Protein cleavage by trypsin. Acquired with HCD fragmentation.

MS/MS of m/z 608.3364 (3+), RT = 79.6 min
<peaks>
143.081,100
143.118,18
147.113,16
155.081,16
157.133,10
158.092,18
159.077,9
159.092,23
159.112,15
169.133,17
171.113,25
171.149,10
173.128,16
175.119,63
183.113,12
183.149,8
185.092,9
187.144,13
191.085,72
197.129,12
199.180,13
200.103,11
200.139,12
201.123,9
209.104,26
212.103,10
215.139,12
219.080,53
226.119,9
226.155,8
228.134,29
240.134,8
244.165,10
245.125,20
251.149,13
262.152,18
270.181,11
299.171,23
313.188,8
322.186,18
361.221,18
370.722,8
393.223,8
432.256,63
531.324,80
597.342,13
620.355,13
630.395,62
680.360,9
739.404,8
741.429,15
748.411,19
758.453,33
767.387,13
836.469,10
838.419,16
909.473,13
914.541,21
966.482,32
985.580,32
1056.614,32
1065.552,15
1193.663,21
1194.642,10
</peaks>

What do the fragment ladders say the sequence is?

Converting the precursor at m/z 608.3364 (3+) to neutral mass gives 1821.987 Da.

y series, C-terminal end first, starting from the mass of water plus a proton (19.018):
y1 175.119: +156.101 = R
y2 262.152: +87.033 = S
y3 361.221: +99.069 = V
y4 432.256: +71.035 = A
y5 531.324: +99.068 = V
y6 630.395: +99.071 = V
y7 758.453: +128.058 = Q
y? 914.541: +156.088 = possibly R, or G + V
y? 985.580: +71.039 = A
y? 1056.614: +71.034 = A
y? 1193.663: +137.049 = H
Gap from the last y ion to MH+: 629.33 = an open gap

b-ion series, N-terminus onward, starting at 1.007 (a proton):
b2 219.080: +218.073 = possibly A + M(+15.99), or M + S
b? 767.387: +548.307 = an open gap
b? 838.419: +71.032 = A
b? 966.482: +128.063 = possibly Q, or A + G
b? 1065.552: +99.070 = V

Between the cleavages of b 219.080 and y 1193.663, by the precursor mass: 411.26 = an open gap
Between the cleavages of b 966.482 and y 914.541, by the precursor mass: 57.02 = G

Result: [gap 218.073][gap 411.26]HAAGVQVVAVSR, incomplete where a mass is shown.

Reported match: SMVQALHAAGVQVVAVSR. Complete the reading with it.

SM accounts for the 218.073 gap (calc. 218.073).
VQAL accounts for the 411.26 gap (calc. 411.248).
The peptide's calculated mass is 1821.988 Da.

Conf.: almost certain, 99%
Peaks accounted for: 175.119 = y1+ +R, 262.152 = y2+ +S, 361.221 = y3+ +V, 432.256 = y4+ +A, 531.324 = y5+ +V, 630.395 = y6+ +V, 758.453 = y7+ +Q, 914.541 = y9+ +GV, 985.580 = y10+ +A, 1056.614 = y11+ +A, 1193.663 = y12+ +H, 597.342 = y12++, 219.080 = b2+ +SM, 767.387 = b7+, 838.419 = b8+ +A, 966.482 = b10+ +AG, 1065.552 = b11+ +V, 158.092 = y1-NH3+, 245.125 = y2-NH3+, 741.429 = y7-NH3+, 370.722 = y7-H2O++, 191.085 = a2+, 143.081 = AA internal, 143.118 = VA-CO internal, 171.113 = VA internal, 200.103 = QA internal, 200.139 = VQ-CO internal, 209.104 = HA internal, 228.134 = VQ internal, 251.149 = LH internal, 270.181 = VVA internal, 299.171 = VQA internal, 313.188 = QAL internal, 322.186 = ALH internal, 393.223 = ALHA internal